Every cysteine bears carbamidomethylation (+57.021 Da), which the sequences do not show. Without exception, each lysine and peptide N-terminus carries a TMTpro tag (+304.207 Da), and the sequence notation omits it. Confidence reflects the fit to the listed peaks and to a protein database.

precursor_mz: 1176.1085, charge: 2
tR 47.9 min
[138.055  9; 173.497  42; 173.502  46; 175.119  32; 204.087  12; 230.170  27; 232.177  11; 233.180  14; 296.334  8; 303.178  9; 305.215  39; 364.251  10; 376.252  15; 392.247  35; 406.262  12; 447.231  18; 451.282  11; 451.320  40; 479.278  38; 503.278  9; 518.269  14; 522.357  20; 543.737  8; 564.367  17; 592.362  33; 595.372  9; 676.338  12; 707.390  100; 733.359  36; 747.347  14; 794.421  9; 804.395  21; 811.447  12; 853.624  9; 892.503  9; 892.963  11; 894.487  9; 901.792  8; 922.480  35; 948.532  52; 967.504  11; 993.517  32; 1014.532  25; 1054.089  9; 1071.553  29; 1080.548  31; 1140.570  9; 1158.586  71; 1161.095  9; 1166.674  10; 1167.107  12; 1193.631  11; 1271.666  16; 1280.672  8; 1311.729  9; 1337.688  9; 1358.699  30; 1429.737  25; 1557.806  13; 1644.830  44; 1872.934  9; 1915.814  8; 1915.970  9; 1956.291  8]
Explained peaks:
y(1): 175.119
y(3): 303.178
y(5): 447.231
y(6): 518.269
y(8): 676.338
y(9): 733.359
y(10): 804.395
y(12): 1014.532
y(13): 1071.553
y(14): 1158.586
y(15): 1271.666
y(16): 1358.699
y(17): 1429.737
y(18): 1557.806
y(19): 1644.830
y(21): 1872.934
b(1): 392.247
b(2): 479.278
b(3): 592.362
b(4): 707.390
b(5): 794.421
b(6): 922.480
b(7): 993.517
b(8): 1080.548
b(9): 1193.631
b(10): 1280.672
b(11): 1337.688
y(14)-18: 1140.570
a(1): 364.251
a(2): 451.282
a(3): 564.367
a(6): 894.487
precursor-18^2: 1167.107
cleaved tag: 305.215
Ranking:
#1 SSIDSQASLSGPLAGSAAGSGAR [high]
Modifications: only the fixed ones | Chemical formula: C90[13C]7H164N28[15N]2O37 | Precursor error: -1.1 ppm | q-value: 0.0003 | Protein: Coiled-coil domain containing 85C (Ccdc85c, A0A8I5YBH3) | Position in protein: 179-201

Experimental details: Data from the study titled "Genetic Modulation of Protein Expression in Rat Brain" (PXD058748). The sample derives from Rattus norvegicus. The sample: material: whole brain. Protease: trypsin. MS/MS on Orbitrap Fusion, fragmentation by HCD.